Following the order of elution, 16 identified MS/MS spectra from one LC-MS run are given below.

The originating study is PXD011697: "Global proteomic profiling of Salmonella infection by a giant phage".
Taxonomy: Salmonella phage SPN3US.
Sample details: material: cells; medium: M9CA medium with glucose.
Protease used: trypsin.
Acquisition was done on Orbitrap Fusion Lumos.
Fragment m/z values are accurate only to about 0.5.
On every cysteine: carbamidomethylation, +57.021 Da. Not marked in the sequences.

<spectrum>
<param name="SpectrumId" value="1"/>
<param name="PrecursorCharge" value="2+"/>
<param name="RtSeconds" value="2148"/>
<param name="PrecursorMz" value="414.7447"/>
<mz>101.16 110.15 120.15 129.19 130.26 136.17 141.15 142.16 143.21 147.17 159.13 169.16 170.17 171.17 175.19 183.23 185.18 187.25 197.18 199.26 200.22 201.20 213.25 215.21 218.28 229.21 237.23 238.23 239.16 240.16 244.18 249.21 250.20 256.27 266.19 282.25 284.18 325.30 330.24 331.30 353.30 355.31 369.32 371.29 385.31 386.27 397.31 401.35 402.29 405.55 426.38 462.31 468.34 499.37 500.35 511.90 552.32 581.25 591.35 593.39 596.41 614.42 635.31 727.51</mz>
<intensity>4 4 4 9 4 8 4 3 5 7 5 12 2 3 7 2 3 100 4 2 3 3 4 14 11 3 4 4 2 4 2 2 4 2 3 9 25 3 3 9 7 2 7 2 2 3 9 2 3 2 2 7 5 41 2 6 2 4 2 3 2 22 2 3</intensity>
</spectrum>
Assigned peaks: 129.19 (y1-H2O); 147.17 (y1); 187.25 (a2); 197.18 (b2-H2O); 200.22 (y2-H2O); 215.21 (b2); 218.28 (y2); 330.24 (b3); 331.30 (y3); 385.31 (y4-NH3); 402.29 (y4); 499.37 (y5); 500.35 (y5 isotope); 593.39 (b6-H2O); 596.41 (y6-H2O); 614.42 (y6); 727.51 (y7)
Proposed peptide: TLDPAIAK [99%]
Monoisotopic mass: 827.4753 Da | Neutral mass: 827.475 Da

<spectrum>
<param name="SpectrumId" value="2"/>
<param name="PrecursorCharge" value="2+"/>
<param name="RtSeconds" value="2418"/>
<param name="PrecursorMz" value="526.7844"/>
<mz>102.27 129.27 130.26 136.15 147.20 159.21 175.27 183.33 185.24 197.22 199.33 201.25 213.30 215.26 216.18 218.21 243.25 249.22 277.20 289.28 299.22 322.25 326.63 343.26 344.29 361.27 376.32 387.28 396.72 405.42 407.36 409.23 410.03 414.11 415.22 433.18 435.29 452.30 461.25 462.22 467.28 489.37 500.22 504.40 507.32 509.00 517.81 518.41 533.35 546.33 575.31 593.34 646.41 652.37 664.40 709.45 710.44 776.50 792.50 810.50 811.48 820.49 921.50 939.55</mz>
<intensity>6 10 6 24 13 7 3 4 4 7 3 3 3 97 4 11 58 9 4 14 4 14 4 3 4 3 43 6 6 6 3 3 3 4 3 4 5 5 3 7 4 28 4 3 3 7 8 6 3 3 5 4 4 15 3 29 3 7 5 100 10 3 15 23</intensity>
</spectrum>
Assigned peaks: 129.27 (y1-H2O); 136.15 (imm Y); 147.20 (y1); 201.25 (y2-NH3); 215.26 (a2); 218.21 (y2); 243.25 (b2); 289.28 (y3); 344.29 (b3); 376.32 (y4); 489.37 (y5); 517.81 (precursor-H2O++); 546.33 (b5-H2O); 652.37 (y6); 709.45 (y7); 710.44 (y7 isotope); 792.50 (y8-H2O); 810.50 (y8); 811.48 (y8 isotope); 921.50 (y9-H2O); 939.55 (y9)
Proposed peptide: LETGYISAAK [99%]
Monoisotopic mass: 1051.5550 Da | Neutral mass: 1051.554 Da

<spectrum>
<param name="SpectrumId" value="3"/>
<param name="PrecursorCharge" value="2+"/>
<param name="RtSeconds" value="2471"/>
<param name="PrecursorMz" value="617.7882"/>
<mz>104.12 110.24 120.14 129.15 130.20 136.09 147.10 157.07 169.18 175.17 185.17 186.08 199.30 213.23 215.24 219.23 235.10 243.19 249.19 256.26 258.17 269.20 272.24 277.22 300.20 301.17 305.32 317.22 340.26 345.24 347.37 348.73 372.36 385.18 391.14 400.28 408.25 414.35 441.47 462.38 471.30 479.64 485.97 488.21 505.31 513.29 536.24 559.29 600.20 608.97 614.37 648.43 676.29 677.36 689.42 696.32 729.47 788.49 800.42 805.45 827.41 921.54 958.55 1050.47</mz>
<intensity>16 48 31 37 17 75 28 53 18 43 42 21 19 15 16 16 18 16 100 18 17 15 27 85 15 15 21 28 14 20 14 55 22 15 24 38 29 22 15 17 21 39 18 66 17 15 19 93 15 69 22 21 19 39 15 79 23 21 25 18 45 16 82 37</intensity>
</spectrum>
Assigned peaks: 104.12 (imm M); 110.24 (imm H); 157.07 (y1-H2O); 175.17 (y1); 249.19 (a2); 277.22 (b2); 348.73 (y6++); 391.14 (y3); 408.25 (b3); 414.35 (y7++); 471.30 (y4-NH3); 479.64 (y8++); 488.21 (y4); 536.24 (y9++); 559.29 (y5); 608.97 (precursor-H2O++); 676.29 (b5); 696.32 (y6); 827.41 (y7); 958.55 (y8)
Proposed peptide: YIMMHAPSER [99%]
Monoisotopic mass: 1233.5634 Da | Neutral mass: 1233.562 Da

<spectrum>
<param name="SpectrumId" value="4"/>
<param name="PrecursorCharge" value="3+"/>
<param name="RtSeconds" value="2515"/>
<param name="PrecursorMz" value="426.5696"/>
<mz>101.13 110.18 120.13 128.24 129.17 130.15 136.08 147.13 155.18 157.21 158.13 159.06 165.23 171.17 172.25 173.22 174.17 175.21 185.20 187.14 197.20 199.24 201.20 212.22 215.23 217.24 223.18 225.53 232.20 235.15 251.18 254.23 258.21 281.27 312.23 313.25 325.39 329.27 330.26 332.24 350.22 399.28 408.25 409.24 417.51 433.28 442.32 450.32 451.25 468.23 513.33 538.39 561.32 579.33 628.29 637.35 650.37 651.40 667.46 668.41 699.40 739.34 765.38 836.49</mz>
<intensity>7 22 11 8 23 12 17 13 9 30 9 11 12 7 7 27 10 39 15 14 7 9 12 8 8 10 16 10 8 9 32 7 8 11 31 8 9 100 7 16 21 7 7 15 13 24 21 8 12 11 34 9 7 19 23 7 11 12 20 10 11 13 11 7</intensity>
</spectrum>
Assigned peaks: 165.23 (y3++); 175.21 (y1); 223.18 (a2); 232.20 (y2); 251.18 (b2); 312.23 (y3-NH3); 329.27 (y3); 332.24 (b3-H2O); 350.22 (b3 or y7++); 433.28 (b4-H2O); 442.32 (y4); 451.25 (b4); 513.33 (y5); 561.32 (b5-H2O); 579.33 (b5); 628.29 (y6); 650.37 (b6); 699.40 (y7); 765.38 (b7); 836.49 (b8)
Proposed peptide: HLVTQADALPGR [99%]
Monoisotopic mass: 1276.6888 Da | Neutral mass: 1276.687 Da

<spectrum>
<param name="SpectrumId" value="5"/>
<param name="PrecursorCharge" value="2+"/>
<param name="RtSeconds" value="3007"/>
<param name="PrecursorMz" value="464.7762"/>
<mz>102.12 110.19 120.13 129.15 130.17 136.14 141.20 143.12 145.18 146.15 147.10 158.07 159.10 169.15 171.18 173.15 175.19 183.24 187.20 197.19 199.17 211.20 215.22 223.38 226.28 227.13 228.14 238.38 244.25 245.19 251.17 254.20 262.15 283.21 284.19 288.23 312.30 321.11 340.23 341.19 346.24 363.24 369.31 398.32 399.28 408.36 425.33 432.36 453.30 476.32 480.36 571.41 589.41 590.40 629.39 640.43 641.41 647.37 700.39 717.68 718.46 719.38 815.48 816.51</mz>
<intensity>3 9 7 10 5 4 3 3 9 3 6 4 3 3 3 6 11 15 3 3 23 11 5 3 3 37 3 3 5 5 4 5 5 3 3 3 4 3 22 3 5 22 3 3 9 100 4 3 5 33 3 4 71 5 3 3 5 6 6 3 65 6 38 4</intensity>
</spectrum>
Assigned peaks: 175.19 (y1); 183.24 (a2); 211.20 (b2); 244.25 (y2-H2O); 262.15 (y2); 312.30 (a3); 340.23 (b3); 346.24 (y3-NH3); 363.24 (y3); 399.28 (y7-H2O++); 408.36 (y7++); 425.33 (a4); 453.30 (b4); 476.32 (y4); 571.41 (y5-H2O); 589.41 (y5); 590.40 (y5 isotope); 700.39 (y6-H2O); 718.46 (y6); 719.38 (y6 isotope); 815.48 (y7); 816.51 (y7 isotope)
Proposed peptide: LPELITSR [99%]
Monoisotopic mass: 927.5389 Da | Neutral mass: 927.538 Da

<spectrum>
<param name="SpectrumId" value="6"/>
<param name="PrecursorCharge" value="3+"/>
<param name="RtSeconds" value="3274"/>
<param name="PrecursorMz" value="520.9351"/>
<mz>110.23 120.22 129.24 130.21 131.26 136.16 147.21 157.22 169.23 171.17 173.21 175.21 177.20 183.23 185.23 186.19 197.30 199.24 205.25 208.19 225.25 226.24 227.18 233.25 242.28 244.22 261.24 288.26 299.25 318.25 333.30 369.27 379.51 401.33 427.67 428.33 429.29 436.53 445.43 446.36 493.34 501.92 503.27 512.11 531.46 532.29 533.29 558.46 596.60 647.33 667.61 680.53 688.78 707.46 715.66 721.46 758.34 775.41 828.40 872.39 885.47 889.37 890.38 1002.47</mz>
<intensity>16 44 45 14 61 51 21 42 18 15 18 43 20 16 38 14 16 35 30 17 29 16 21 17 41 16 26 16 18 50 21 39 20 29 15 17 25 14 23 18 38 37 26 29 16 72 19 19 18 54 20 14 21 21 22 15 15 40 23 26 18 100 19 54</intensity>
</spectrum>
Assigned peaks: 110.23 (imm H); 120.22 (imm F); 136.16 (imm Y); 175.21 (y1); 185.23 (y3++); 242.28 (b2); 299.25 (b3); 369.27 (y3); 428.33 (b4-H2O); 429.29 (b4-NH3); 445.43 (y7++); 501.92 (y8++); 532.29 (y4); 533.29 (y4 isotope); 558.46 (y9++); 647.33 (y5); 758.34 (y6-NH3); 775.41 (y6); 872.39 (y7-NH3); 889.37 (y7); 890.38 (y7 isotope); 1002.47 (y8)
Proposed peptide: LQGFIINQDYGHR [99%]
Monoisotopic mass: 1559.7845 Da | Neutral mass: 1559.783 Da

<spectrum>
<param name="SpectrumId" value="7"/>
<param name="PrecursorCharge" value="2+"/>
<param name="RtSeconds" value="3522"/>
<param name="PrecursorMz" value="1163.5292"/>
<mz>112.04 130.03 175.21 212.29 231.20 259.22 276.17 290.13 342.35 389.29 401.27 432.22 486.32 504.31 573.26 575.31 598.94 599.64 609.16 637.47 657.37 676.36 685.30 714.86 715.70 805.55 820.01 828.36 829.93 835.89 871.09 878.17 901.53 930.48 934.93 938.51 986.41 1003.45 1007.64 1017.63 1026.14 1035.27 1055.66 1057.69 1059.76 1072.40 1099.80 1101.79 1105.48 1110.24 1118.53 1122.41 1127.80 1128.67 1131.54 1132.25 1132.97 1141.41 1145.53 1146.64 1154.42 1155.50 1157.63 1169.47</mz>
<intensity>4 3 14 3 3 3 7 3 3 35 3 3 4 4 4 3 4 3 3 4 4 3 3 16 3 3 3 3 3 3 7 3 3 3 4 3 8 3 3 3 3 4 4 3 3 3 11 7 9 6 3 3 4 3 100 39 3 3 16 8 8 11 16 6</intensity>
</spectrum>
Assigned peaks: 175.21 (y1); 231.20 (b2-H2O); 259.22 (y2-NH3); 276.17 (y2); 389.29 (y3); 486.32 (y4-H2O); 575.31 (y5); 676.36 (y6); 714.86 (y13++); 986.41 (y9); 1154.42 (precursor-H2O++); 1155.50 (precursor-NH3++); 1157.63 (y11); 1169.47 (b10)
Proposed peptide: FTSWM(+15.99)GGDRDGNPNVTADITR [90%]
Monoisotopic mass: 2325.0444 Da | Neutral mass: 2325.044 Da

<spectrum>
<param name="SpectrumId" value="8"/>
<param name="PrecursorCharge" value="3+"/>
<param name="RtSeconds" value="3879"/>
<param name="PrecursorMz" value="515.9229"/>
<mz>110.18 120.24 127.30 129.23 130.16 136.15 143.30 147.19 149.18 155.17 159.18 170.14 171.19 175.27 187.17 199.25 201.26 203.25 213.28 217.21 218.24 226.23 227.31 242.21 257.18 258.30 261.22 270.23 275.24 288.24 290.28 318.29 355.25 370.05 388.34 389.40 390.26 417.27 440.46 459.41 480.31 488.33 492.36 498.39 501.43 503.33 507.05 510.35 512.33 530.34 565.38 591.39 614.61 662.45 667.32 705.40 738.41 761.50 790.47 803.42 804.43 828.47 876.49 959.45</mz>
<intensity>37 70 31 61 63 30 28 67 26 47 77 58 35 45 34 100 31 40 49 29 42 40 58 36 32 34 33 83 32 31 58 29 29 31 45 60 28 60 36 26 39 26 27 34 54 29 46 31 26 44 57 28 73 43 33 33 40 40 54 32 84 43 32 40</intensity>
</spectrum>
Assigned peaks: 110.18 (imm H); 147.19 (y1); 159.18 (imm W); 261.22 (y2); 290.28 (a2); 318.29 (b2); 417.27 (b3); 480.31 (y8++); 503.33 (y4); 510.35 (precursor-H2O+++); 565.38 (y10++); 828.47 (y7); 959.45 (y8)
Proposed peptide: WMVGLMSTHIENK [99%]
Monoisotopic mass: 1544.7480 Da | Neutral mass: 1544.747 Da

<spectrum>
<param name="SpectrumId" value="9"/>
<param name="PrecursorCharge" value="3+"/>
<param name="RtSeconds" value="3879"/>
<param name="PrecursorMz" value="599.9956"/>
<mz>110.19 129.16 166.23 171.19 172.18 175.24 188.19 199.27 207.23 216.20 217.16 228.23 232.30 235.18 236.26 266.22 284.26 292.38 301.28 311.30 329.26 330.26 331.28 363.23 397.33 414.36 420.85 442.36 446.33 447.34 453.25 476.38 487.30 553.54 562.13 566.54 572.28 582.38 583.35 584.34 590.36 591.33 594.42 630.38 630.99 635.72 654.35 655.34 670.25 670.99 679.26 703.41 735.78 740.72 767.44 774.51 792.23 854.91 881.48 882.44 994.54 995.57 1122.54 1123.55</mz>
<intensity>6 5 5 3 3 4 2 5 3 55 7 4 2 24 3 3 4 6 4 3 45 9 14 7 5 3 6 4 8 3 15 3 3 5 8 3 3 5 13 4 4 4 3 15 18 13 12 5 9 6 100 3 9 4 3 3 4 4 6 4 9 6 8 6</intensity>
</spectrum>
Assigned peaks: 110.19 (imm H); 166.23 (y3++); 175.24 (y1); 188.19 (a2); 216.20 (b2); 232.30 (y2); 301.28 (a3); 311.30 (b3-H2O); 329.26 (b3); 331.28 (y3); 414.36 (a4); 442.36 (b4); 446.33 (y4); 447.34 (y4 isotope); 453.25 (y12+++); 583.35 (y5); 584.34 (y5 isotope); 630.38 (y11++); 654.35 (y6); 655.34 (y6 isotope); 679.26 (y12++); 735.78 (y13++); 767.44 (y7); 792.23 (y14++); 881.48 (y8); 882.44 (y8 isotope); 994.54 (y9); 995.57 (y9 isotope); 1122.54 (y10); 1123.55 (y10 isotope)
Proposed peptide: TNLIPHQLNIAHDVGR [99%]
Monoisotopic mass: 1796.9646 Da | Neutral mass: 1796.965 Da

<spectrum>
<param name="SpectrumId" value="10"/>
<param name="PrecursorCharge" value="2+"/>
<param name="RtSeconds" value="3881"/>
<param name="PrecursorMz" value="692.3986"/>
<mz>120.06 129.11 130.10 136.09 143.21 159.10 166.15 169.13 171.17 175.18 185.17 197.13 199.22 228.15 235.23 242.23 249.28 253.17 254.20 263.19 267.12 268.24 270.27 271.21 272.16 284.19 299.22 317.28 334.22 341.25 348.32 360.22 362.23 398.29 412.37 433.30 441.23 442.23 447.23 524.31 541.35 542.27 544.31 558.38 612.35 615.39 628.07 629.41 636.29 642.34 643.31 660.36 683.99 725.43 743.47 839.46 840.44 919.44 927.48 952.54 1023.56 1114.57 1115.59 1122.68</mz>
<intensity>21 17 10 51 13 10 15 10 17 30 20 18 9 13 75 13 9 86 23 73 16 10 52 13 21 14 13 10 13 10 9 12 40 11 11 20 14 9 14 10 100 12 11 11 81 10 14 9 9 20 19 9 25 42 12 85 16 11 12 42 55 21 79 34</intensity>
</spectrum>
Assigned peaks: 136.09 (imm Y); 159.10 (imm W); 175.18 (y1); 242.23 (a2); 253.17 (b2-NH3); 270.27 (b2); 441.23 (y3-NH3); 612.35 (b5-NH3); 629.41 (b5); 642.34 (y5); 725.43 (b6-NH3); 839.46 (b7); 840.44 (b7 isotope); 1023.56 (b9); 1114.57 (y9)
Proposed peptide: LRPVYIPSPWR [99%]
Monoisotopic mass: 1382.7823 Da | Neutral mass: 1382.783 Da

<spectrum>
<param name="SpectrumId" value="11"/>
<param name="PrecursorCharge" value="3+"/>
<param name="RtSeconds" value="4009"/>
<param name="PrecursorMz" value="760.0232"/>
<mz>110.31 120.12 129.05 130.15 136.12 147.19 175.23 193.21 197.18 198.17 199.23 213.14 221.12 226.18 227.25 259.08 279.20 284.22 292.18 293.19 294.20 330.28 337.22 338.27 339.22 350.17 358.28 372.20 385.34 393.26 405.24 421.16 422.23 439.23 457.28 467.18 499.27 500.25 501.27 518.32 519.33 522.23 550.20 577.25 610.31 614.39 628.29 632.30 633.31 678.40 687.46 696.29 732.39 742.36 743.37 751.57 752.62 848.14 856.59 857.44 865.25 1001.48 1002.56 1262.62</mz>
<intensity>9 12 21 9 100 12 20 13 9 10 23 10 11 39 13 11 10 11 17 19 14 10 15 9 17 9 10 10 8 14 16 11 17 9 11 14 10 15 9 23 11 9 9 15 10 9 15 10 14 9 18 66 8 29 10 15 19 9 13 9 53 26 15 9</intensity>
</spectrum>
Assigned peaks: 120.12 (imm F); 129.05 (b2); 136.12 (imm Y); 175.23 (y1); 292.18 (b3); 405.24 (y3); 421.16 (b4); 518.32 (y4); 519.33 (y4 isotope); 522.23 (a5); 550.20 (b5); 577.25 (y15+++); 632.30 (y11++); 633.31 (y5); 696.29 (y12++); 752.62 (y13++); 857.44 (y7); 865.25 (y15++); 1001.48 (y9); 1002.56 (y9 isotope); 1262.62 (y11)
Proposed peptide: AGYEEPQLQNFGSSHDIMVR [99%]
Monoisotopic mass: 2277.0484 Da | Neutral mass: 2277.048 Da

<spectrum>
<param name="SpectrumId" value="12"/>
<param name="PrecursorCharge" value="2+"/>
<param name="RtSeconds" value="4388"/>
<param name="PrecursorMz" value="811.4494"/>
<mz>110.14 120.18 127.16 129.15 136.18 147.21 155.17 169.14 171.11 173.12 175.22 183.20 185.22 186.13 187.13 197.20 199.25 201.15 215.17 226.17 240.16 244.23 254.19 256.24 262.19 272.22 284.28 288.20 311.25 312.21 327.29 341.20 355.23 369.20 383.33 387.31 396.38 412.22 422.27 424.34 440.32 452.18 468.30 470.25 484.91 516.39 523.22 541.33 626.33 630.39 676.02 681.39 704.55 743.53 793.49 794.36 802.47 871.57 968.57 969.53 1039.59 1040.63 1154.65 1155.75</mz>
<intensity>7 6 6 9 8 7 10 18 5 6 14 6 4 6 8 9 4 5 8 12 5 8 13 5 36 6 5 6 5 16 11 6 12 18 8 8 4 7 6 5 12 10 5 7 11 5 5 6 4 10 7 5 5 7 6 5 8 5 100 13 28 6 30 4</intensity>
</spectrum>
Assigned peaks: 175.22 (y1); 187.13 (a2); 197.20 (b2-H2O); 215.17 (b2); 244.23 (a3); 254.19 (b3-H2O); 272.22 (b3); 288.20 (y2); 341.20 (a4); 369.20 (b4); 387.31 (y3); 440.32 (a5); 468.30 (b5); 484.91 (y8++); 516.39 (y4); 626.33 (a7); 630.39 (y5); 676.02 (y12++); 704.55 (y13++); 743.53 (y6); 802.47 (precursor-H2O++); 871.57 (y7); 968.57 (y8); 969.53 (y8 isotope); 1039.59 (y9); 1040.63 (y9 isotope); 1154.65 (y10); 1155.75 (y10 isotope)
Proposed peptide: ITGPVDAPQINEVLR [99%]
Monoisotopic mass: 1620.8835 Da | Neutral mass: 1620.884 Da

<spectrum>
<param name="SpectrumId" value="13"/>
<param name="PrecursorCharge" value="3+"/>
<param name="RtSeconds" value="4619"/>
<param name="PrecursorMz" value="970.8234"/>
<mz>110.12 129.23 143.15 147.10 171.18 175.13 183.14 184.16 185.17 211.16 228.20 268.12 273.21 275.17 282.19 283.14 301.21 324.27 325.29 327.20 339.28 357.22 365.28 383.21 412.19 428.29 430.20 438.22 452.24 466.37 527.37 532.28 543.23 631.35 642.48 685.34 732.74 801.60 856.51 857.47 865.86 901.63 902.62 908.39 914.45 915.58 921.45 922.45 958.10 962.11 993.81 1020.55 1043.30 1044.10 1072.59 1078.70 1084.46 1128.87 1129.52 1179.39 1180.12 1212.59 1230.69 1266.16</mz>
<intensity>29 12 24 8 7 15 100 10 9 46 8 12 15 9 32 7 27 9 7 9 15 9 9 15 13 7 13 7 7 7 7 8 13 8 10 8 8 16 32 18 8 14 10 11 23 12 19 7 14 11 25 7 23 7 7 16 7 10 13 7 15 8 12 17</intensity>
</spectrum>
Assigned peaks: 110.12 (imm H); 143.15 (a2); 171.18 (b2); 175.13 (y1); 268.12 (b3); 452.24 (b5); 801.60 (y12++); 856.51 (y6); 857.47 (y6 isotope); 865.86 (y13++); 901.63 (y14++); 914.45 (b18++ or y24+++); 958.10 (y15++); 993.81 (y16++); 1043.30 (y17++); 1078.70 (y18++); 1084.46 (y8); 1129.52 (y19++); 1179.39 (y20++); 1212.59 (y9)
Proposed peptide: GIPIATTTAVALAEHHDKDLPYCFNR [99%]
Monoisotopic mass: 2909.4494 Da | Neutral mass: 2909.448 Da

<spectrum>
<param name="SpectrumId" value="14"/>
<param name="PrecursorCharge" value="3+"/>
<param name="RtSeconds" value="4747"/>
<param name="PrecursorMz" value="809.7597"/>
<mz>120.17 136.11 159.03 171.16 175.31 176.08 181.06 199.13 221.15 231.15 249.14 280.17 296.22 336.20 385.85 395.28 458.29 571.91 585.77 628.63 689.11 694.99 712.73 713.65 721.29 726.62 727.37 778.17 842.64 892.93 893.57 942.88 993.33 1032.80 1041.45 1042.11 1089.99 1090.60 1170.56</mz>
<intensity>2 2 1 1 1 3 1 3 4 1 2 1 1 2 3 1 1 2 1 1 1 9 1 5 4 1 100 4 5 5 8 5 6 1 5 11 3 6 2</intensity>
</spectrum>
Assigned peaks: 221.15 (a2); 385.85 (y7++); 694.99 (y19+++); 727.37 (y20+++ or b13-H2O++); 778.17 (y14++); 842.64 (y15++); 892.93 (y16++); 942.88 (y17++); 993.33 (y18++)
Proposed peptide: FTPPTVTEEGIIWGEGVRPVSR [99%]
Monoisotopic mass: 2426.2594 Da | Neutral mass: 2426.257 Da

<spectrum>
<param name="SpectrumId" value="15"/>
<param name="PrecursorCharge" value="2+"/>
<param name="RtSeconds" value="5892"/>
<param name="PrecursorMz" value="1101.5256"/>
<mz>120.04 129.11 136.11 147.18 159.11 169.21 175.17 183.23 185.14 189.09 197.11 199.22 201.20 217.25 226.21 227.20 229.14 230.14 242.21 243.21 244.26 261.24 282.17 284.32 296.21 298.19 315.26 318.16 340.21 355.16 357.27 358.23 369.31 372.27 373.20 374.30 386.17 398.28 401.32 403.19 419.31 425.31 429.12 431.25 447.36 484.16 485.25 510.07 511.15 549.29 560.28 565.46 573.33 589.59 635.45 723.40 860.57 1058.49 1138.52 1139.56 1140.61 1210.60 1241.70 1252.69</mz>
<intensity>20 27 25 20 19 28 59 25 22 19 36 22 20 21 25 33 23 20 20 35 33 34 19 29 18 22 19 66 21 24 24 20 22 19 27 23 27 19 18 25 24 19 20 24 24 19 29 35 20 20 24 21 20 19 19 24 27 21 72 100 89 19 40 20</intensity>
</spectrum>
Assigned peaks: 120.04 (imm F); 136.11 (imm Y); 175.17 (y1); 189.09 (b2); 318.16 (b3); 401.32 (y3-H2O); 403.19 (a4); 419.31 (y3); 431.25 (b4); 560.28 (b5); 723.40 (b6); 1138.52 (y10)
Proposed peptide: GMEIEYVELPTSSFAEMIR [90%]
Monoisotopic mass: 2201.0384 Da | Neutral mass: 2201.037 Da

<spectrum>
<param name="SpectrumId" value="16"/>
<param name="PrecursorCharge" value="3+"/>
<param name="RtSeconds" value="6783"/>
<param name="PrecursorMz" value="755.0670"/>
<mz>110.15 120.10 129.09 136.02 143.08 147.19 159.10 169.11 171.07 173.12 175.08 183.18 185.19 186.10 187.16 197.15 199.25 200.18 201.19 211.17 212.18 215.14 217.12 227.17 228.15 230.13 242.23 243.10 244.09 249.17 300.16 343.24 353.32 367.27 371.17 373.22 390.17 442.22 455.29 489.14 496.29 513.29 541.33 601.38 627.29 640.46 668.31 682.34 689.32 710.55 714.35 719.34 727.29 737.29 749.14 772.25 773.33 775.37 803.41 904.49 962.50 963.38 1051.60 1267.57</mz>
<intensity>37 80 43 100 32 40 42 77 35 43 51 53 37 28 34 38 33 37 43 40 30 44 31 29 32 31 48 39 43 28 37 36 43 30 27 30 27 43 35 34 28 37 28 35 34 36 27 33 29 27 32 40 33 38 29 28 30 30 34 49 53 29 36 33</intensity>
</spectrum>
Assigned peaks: 120.10 (imm F); 129.09 (y1-H2O); 143.08 (b2); 147.19 (y1); 228.15 (y2-H2O); 230.13 (b3); 343.24 (b4); 689.32 (y6); 749.14 (precursor-H2O+++); 803.41 (y7); 904.49 (y8); 1051.60 (y9); 1267.57 (y11)
Proposed peptide: AASLGMPALAITDFTNLCGLVK [90%]
Monoisotopic mass: 2262.1752 Da | Neutral mass: 2262.179 Da